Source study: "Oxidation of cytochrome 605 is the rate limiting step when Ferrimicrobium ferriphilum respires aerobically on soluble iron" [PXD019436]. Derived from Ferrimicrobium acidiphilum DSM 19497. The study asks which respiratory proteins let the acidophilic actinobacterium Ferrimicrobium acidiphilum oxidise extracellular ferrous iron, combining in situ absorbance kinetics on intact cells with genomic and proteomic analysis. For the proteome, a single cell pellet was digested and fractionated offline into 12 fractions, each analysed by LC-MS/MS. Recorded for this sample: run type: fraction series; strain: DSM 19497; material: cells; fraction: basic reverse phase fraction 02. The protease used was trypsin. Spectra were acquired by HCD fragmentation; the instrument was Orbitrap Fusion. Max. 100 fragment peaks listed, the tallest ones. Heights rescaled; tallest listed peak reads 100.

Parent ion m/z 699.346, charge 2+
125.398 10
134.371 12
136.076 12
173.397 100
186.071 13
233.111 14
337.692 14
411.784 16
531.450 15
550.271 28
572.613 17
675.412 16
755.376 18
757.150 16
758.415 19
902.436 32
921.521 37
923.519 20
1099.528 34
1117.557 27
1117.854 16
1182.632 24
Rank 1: GFHGISGVFAGSVY 60%; alternatively anything else 40%
Peak labels: 136.08 -> immonium Y, 550.27 -> b12-H2O++, 755.38 -> b8+, 902.44 -> b9+, 1099.53 -> b12-H2O+, 1117.56 -> b12+